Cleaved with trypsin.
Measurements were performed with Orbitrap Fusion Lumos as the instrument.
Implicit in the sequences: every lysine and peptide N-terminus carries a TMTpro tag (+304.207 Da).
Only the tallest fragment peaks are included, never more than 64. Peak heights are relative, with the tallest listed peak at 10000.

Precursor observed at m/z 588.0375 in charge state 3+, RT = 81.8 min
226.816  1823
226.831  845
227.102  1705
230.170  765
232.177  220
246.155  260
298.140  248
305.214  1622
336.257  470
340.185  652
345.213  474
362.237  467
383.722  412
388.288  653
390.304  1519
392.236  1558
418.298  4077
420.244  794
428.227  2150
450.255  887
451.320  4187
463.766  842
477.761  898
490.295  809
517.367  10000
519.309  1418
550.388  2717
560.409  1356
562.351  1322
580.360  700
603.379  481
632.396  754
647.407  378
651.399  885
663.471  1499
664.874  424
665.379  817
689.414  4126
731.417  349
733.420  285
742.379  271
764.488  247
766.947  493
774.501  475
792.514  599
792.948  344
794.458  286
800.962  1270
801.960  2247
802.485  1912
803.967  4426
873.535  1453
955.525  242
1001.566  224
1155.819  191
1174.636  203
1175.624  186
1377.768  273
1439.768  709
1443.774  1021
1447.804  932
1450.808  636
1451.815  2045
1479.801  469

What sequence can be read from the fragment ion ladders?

The uncharged mass of the precursor at m/z 588.0375 (3+) is 1761.091 Da.

The y ladder begins at 19.018 (water plus a proton) and is read from the C-terminus:
y1 451.320: +432.302 = K(+304.21)
y2 550.388: +99.068 = V
y3 663.471: +113.083 = L/I
y4 792.514: +129.043 = E
From the end of the y ladder to the whole peptide (MH+): 969.58 = a gap that this step does not resolve

Reading from the N-terminal end, the b series starts at a proton (1.007):
b1 420.244: +419.237 = D with the terminal +304.21
b2 519.309: +99.065 = V
b3 632.396: +113.087 = L/I
b4 689.414: +57.018 = G
b6 873.535: +184.121 = tentatively A + L/I, order unknown

Between the cleavages of b 873.535 and y 792.514, by the precursor mass: 97.06 = P

Partial sequence: DVLG{184.121}PELVK. Any L could be I.

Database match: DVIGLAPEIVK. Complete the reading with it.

LA accounts for the 184.121 gap (calc. 184.121).
Whole peptide: calculated 1761.090 Da, measured 1761.091.

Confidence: secure
Marked peaks: 298.140 = int(APE) | 305.214 = whole tag | 340.185 = int(PEI) | 420.244 = b1 | 451.320 = y1 | 519.309 = b2 | 550.388 = y2 | 632.396 = b3 | 663.471 = y3 | 689.414 = b4 | 774.501 = y4-H2O | 792.514 = y4 | 873.535 = b6